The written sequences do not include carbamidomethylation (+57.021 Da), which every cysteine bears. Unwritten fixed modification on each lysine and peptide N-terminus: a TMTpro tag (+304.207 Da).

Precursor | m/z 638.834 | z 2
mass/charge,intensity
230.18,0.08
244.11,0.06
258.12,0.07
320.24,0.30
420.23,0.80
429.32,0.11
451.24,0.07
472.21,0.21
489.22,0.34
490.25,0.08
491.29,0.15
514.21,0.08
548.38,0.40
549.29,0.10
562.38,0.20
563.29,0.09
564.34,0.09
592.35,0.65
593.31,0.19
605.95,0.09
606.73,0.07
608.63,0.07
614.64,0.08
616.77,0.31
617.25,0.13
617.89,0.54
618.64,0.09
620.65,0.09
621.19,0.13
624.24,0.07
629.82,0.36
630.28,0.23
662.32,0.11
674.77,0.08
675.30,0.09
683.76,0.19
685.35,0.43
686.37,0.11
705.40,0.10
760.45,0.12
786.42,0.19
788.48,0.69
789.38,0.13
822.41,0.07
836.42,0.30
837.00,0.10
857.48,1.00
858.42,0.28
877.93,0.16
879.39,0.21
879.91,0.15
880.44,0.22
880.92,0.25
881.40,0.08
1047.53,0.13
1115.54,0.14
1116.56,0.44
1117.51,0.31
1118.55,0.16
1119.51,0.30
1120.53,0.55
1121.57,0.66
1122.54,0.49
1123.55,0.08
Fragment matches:
m/z 420.23: b(1)+
m/z 429.32: y(8)++
m/z 472.21: y(4)-NH3+
m/z 489.22: y(4)+
m/z 490.25: y(4)+ isotope
m/z 491.29: b(2)+
m/z 564.34: a(3)+
m/z 592.35: b(3)+
m/z 593.31: b(3)+ isotope
m/z 629.82: p-H2O++
m/z 685.35: y(6)+
m/z 686.37: y(6)+ isotope
m/z 760.45: a(5)+
m/z 786.42: y(7)+
m/z 788.48: b(5)+
m/z 789.38: b(5)+ isotope
m/z 857.48: y(8)+
m/z 858.42: y(8)+ isotope
Putative IDs: {"DATPVPCGR": "probable, 90%"}
Mods: only the fixed ones
Monoisotopic mass: 1275.6566 Da
Cleavages seen: 4 of 8
Measured neutral mass: 1275.653 Da
Order not fixed by the main ion series: P4-V5, P6-R9

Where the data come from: organism=Homo sapiens. Chemical proteomic (activity-based protein profiling) study of bicyclopyrrolidine acrylamide stereoprobes to find proteins they engage stereoselectively in human cancer cells, leading to a TRMT112 ligand that acts only in the METTL5 complex. These runs are fractions of one TMT multiplex from protein-directed ABPP in Ramos cells pretreated with non-alkyne competitors or DMSO and then with stereomatched alkyne probes. Sample details: strain: Ramos; material: cells; extract: streptavidin enrichment of probe-labelled proteins (protein-directed ABPP); method: TMT multiplex, MS3, Orbitrap; multiplexed conditions: DMSO or competitors FWG-1A, FWG-1B, FWG-2A, FWG-2B (50 µM, 3 h) followed by alkyne probes FWG-3A, FWG-3B, FWG-4A, FWG-4B (10 µM, 1 h); fraction: 05. The proteins underwent trypsin digestion. How were the ions fragmented? By CID. The fragment scans are low resolution (about ±0.5 m/z).